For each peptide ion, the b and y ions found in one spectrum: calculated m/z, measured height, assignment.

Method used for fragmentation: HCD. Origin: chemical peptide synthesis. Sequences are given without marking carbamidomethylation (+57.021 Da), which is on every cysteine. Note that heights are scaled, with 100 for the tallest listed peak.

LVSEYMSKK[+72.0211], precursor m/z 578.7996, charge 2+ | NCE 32
213.160, 49 [b2]
219.134, 16 [y1]
283.154, 1 [y4²⁺]
300.192, 5 [b3]
347.229, 11 [y2]
364.686, 1 [y5²⁺]
429.234, 1 [b4]
434.261, 27 [y3]
472.723, 1 [y7²⁺]
565.301, 20 [y4]
592.298, 1 [b5]
728.365, 31 [y5]
810.370, 1 [b7]
857.407, 9 [y6]
944.439, 100 [y7]

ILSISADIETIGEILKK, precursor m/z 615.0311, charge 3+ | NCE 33
147.113, 49 [y1]
227.175, 100 [b2]
275.208, 20 [y2]
314.207, 19 [b3]
388.292, 12 [y3]
501.376, 8 [y4]
572.353, 14 [y10²⁺]
630.419, 7 [y5]
665.385, 14 [y12²⁺]
687.440, 62 [y6]
700.388, 9 [b7]
708.901, 64 [y13²⁺]
765.443, 13 [y14²⁺]
800.524, 31 [y7]
808.959, 39 [y15²⁺]
901.572, 71 [y8]
1030.614, 84 [y9]
1143.698, 31 [y10]
1258.725, 39 [y11]
1329.762, 19 [y12]
1416.794, 56 [y13]

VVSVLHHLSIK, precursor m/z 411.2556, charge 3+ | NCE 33
147.113, 96 [y1]
199.144, 37 [b2]
260.197, 28 [y2]
347.229, 41 [y3]
367.719, 73 [y6²⁺]
424.261, 36 [y7²⁺]
460.313, 36 [y4]
473.795, 16 [y8²⁺]
517.311, 17 [y9²⁺]
597.372, 100 [y5]
734.431, 62 [y6]
847.515, 55 [y7]

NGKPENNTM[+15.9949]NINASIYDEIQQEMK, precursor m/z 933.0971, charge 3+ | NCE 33
147.113, 34 [y1]
278.153, 11 [y2]
300.167, 19 [b3]
535.254, 25 [y4]
615.283, 15 [b11²⁺]
663.313, 27 [y5]
707.823, 23 [b13²⁺]
776.397, 40 [y6]
855.396, 17 [b8]
905.440, 31 [y7]
1020.467, 45 [y8]
1116.474, 27 [b10]
1183.530, 100 [y9]
1296.614, 24 [y10]
1383.646, 33 [y11]
1568.726, 26 [y13]

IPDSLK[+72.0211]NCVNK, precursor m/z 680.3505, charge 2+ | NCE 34
147.113, 100 [y1]
211.144, 18 [b2]
261.156, 82 [y2]
326.171, 15 [b3]
360.224, 14 [y3]
363.705, 2 [b6²⁺]
413.203, 30 [b4]
420.727, 2 [b7²⁺]
526.287, 5 [b5]
726.403, 8 [b6]
840.446, 7 [b7]
1034.530, 77 [y8]

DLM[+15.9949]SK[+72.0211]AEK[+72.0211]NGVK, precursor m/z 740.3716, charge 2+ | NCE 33
147.113, 15 [y1]
229.118, 23 [b2]
246.181, 3 [y2]
303.203, 13 [y3]
376.154, 36 [b3]
417.246, 22 [y4]
463.186, 4 [b4]
509.282, 3 [y8²⁺]
552.798, 1 [y9²⁺]
617.362, 25 [y5]
626.316, 6 [y10²⁺]
663.302, 3 [b5]
734.339, 2 [b6]
746.404, 36 [y6]
817.441, 100 [y7]
863.382, 2 [b7]
1017.557, 30 [y8]
1104.589, 76 [y9]
1251.625, 7 [y10]

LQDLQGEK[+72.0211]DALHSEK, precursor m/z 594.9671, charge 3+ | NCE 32
147.113, 100 [y1]
242.150, 89 [b2]
250.627, 3 [y4²⁺]
276.155, 15 [y2]
307.169, 1 [y5²⁺]
342.687, 5 [y6²⁺]
357.177, 68 [b3]
363.187, 53 [y3]
400.201, 5 [y7²⁺]
470.261, 7 [b4]
500.246, 68 [y4]
500.259, 68 [y8²⁺]
550.267, 3 [b9²⁺]
564.780, 6 [y9²⁺]
593.291, 46 [y10²⁺]
598.320, 2 [b5]
613.330, 33 [y5]
655.341, 3 [b6]
657.320, 24 [y11²⁺]
684.367, 31 [y6]
710.857, 2 [b12²⁺]
713.862, 21 [y12²⁺]
754.373, 3 [b13²⁺]
771.376, 35 [y13²⁺]
784.384, 4 [b7]
799.394, 37 [y7]
818.894, 2 [b14²⁺]
835.405, 5 [y14²⁺]
984.500, 1 [b8]
999.511, 33 [y8]
1099.527, 1 [b9]
1128.553, 6 [y9]
1170.564, 1 [b10]
1185.575, 55 [y10]
1283.648, 1 [b11]
1313.633, 5 [y11]
1426.717, 1 [y12]

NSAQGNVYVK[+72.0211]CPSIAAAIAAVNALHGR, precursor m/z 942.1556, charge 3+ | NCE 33
175.119, 79 [y1]
232.140, 20 [y2]
667.363, 28 [y6]
766.432, 34 [y7]
766.439, 34 [y16²⁺]
837.469, 40 [y8]
908.506, 100 [y9]
1021.590, 43 [y10]
1092.627, 50 [y11]
1163.664, 41 [y12]
1234.702, 82 [y13]
1312.192, 13 [y25²⁺]
1531.870, 59 [y16]

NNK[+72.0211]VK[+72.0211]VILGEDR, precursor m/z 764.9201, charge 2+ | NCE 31
175.119, 61 [y1]
229.093, 24 [b2]
290.146, 20 [y2]
414.235, 5 [b6²⁺]
419.188, 4 [y3]
429.209, 100 [b3]
476.210, 52 [y4]
528.278, 19 [b4]
550.819, 1 [y9²⁺]
589.294, 39 [y5]
650.877, 2 [y10²⁺]
702.378, 45 [y6]
707.899, 3 [y11²⁺]
728.394, 7 [b5]
801.446, 55 [y7]
827.462, 5 [b6]
940.546, 2 [b7]
1001.563, 91 [y8]
1053.630, 1 [b8]
1100.631, 56 [y9]
1239.694, 1 [b10]
1300.747, 12 [y10]
1354.721, 1 [b11]

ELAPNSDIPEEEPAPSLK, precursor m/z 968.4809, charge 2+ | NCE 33
147.113, 17 [y1]
243.134, 27 [b2]
347.229, 13 [y3]
444.282, 29 [y4]
612.372, 32 [y6]
870.457, 7 [y8]
999.499, 5 [y9]
1096.552, 100 [y10]
1209.636, 12 [y11]
1324.663, 6 [y12]
1411.695, 9 [y13]
1525.738, 6 [y14]
1622.791, 7 [y15]